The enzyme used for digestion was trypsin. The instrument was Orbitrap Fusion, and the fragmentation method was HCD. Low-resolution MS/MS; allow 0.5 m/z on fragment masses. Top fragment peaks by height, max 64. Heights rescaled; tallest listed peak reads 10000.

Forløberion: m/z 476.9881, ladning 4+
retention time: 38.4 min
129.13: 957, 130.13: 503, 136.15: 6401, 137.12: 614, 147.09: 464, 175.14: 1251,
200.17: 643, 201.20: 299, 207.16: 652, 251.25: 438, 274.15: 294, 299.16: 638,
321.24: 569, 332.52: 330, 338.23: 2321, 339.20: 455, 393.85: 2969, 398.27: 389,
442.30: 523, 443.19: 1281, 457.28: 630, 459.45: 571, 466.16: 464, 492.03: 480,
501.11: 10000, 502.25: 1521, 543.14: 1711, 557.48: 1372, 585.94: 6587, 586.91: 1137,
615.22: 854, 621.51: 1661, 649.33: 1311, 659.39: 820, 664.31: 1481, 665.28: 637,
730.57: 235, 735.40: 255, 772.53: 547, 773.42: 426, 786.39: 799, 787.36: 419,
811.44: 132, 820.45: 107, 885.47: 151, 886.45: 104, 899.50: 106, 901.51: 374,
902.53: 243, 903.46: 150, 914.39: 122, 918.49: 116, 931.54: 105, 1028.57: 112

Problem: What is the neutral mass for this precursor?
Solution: Subtract 1.00728 from the m/z and multiply the result by 4: 1903.923 Da.

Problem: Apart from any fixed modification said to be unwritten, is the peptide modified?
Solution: No.

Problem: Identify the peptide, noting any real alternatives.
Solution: RYTVEHVDLGAYYYR [very strong, 99%]

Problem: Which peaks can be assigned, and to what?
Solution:
129.13 a1
136.15 Y immonium
175.14 y1
251.25 y3++
321.24 y2-NH3
338.23 y2
393.85 b6++
443.19 b7++
501.11 y3 or b8++
557.48 b9++
585.94 b10++
621.51 b11++
649.33 b5
664.31 y4
665.28 y4 isotope
735.40 y5
786.39 b6
787.36 b6 isotope
885.47 b7
886.45 b7 isotope

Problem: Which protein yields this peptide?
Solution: Signal-induced proliferation-associated 1-like protein 1 (Sipa1l1, Q8C0T5), residues 479 to 493.

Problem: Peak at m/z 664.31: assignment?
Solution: m/z 664.31 is identified as y4, representing the last 4 residues (YYYR), charge 1+.

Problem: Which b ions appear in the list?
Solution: b5, b6, b7, b9, b10 and b11.